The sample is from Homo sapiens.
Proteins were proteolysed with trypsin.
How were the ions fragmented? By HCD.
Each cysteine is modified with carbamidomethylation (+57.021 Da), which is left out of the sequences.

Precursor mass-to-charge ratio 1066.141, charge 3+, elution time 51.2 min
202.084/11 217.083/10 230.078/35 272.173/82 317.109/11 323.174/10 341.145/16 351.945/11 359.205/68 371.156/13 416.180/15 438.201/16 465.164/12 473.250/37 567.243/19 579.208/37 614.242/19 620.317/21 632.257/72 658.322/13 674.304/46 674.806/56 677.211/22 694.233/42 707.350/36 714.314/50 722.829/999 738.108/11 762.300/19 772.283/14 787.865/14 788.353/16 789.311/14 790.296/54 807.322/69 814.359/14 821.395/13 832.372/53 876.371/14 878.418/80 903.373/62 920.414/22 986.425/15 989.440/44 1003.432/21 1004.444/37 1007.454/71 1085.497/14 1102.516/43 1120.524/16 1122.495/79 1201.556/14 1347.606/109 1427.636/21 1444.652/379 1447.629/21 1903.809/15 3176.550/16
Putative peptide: DNSDFDLLTVSETANEPPQDEGNSFNSPR isolated at M+1 - good
Modifications: none
Molecular formula: C133H199N37O55
Share of listed intensity explained: 89%
Bonds covered: 18 of 28
Organism: Homo sapiens
Precursor neutral mass: 3195.401 Da (M+1 peak)
Stretches of unproven order: D1-N2, D4-F5, T9-V10, S11-E16, P18-Q19, P28-R29
Annotated peaks: y(2) +PR = 272.173; y(3) +S = 359.205; y(4) +N = 473.250; y(5) +F = 620.317; y(6) +S = 707.350; y(7) +N = 821.395; y(8) +G = 878.418; y(9) +E = 1007.454; y(10) +D = 1122.495; y(12) +PQ = 1347.606; y(12)++ = 674.304; y(13) +P = 1444.652; y(13)++ = 722.829; b(2) +DN = 230.078; b(3) +S = 317.109; b(5) +DF = 579.208; b(6) +D = 694.233; b(7) +L = 807.322; b(8) +L = 920.414; b(10) +TV = 1120.524; y(9)-H2O = 989.440; y(13)-NH3 = 1427.636; y(13)-NH3++ = 714.314; y(18)-NH3++ = 986.425; b(6)-NH3 = 677.211; b(7)-H2O = 789.311; b(7)-NH3 = 790.296; b(8)-NH3 = 903.373; b(9)-H2O = 1003.432; b(10)-H2O = 1102.516; a(2) = 202.084; internal SE = 217.083; internal PPQ = 323.174; internal NEP = 341.145; internal ETAN = 416.180; internal NEPP = 438.201; internal SDFD = 465.164; internal PPQDE = 567.243; y(12)++ M+1 = 674.806; b(9)-H2O M+1 = 1004.444